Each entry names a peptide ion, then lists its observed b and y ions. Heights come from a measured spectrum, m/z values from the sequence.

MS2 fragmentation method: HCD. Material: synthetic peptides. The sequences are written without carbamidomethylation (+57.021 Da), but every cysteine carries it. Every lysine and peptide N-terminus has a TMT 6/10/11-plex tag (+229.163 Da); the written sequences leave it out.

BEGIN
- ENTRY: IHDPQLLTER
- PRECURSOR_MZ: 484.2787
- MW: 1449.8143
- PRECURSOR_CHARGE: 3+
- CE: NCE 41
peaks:
175.119 = 44 y1; 240.660 = 48 b2^2+; 298.174 = 54 b3^2+; 304.162 = 7 y2; 343.254 = 81 b1; 346.700 = 10 b4^2+; 405.209 = 28 y3; 410.729 = 10 b5^2+; 428.748 = 2 y7^2+; 480.313 = 33 b2
518.293 = 48 y4; 595.340 = 100 b3; 631.377 = 53 y5; 692.393 = 5 b4; 759.436 = 19 y6; 820.451 = 3 b5; 856.489 = 15 y7
END

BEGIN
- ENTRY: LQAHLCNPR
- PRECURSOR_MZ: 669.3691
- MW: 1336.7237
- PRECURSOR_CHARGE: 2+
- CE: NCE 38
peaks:
175.119 = 41 y1; 272.172 = 61 y2; 340.208 = 81 b4^2+; 343.254 = 100 b1; 386.215 = 20 y3; 396.750 = 22 b5^2+; 471.313 = 90 b2; 476.765 = 26 b6^2+; 533.787 = 44 b7^2+; 542.350 = 67 b3
546.245 = 33 y4; 659.329 = 33 y5; 679.409 = 91 b4; 792.493 = 35 b5; 796.388 = 63 y6; 867.425 = 66 y7; 995.484 = 92 y8; 1066.567 = 30 b7
END

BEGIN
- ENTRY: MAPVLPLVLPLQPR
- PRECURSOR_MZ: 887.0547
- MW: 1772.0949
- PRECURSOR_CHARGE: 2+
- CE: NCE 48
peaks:
175.119 = 12 y1; 272.172 = 22 y2; 361.211 = 100 b1; 400.230 = 4 y3; 432.248 = 63 b2; 513.314 = 2 y4; 529.301 = 15 b3; 610.367 = 15 y5; 628.369 = 30 b4; 723.451 = 4 y6
741.453 = 29 b5; 822.520 = 3 y7; 838.506 = 1 b6; 935.604 = 2 y8; 951.590 = 3 b7; 1032.656 = 9 y9; 1145.740 = 2 y10; 1341.862 = 5 y12; 1412.899 = 2 y13
END